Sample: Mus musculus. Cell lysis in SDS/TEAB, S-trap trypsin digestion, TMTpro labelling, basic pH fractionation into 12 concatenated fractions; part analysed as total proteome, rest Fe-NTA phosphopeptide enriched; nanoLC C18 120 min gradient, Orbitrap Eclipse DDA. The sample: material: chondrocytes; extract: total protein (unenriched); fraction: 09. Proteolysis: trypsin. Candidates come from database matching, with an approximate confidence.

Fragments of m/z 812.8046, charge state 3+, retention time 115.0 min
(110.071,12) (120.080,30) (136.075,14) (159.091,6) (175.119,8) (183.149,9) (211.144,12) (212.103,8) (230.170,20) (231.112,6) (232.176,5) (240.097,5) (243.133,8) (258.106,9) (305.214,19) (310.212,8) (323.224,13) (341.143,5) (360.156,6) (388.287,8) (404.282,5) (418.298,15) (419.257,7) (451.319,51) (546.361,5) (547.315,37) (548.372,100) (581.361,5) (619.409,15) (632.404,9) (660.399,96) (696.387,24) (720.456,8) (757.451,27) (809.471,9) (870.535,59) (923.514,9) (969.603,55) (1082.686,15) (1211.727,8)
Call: [TMTpro]-NQLPLVIEFTEQTAPK[TMTpro]
Confidence in the match: 99%
Lower-ranked matches: -
Modified residues: a TMTpro tag on the N-terminus and a TMTpro tag on K16
Theoretical neutral mass: 2435.3921 Da
Precursor mass error: -0.1 ppm
Bond coverage: 12 of 15
Source protein: Protein disulfide-isomerase (P4hb, P09103)
Species: Mus musculus
Measured neutral mass: 2435.392 Da
Specificity: one end was not made by the enzyme
Fragment ions:
m/z 120.080: immonium F
m/z 183.149: internal LP-CO
m/z 211.144: internal LP
m/z 240.097: internal EQ-H2O
m/z 243.133: internal IE
m/z 258.106: internal EQ
m/z 305.214: whole tag
m/z 310.212: y3++
m/z 419.257: b1
m/z 451.319: y1
m/z 547.315: b2
m/z 548.372: y2
m/z 619.409: y3
m/z 632.404: a3
m/z 660.399: b3
m/z 720.456: y4
m/z 757.451: b4
m/z 870.535: b5
m/z 969.603: b6
m/z 1082.686: b7
m/z 1211.727: b8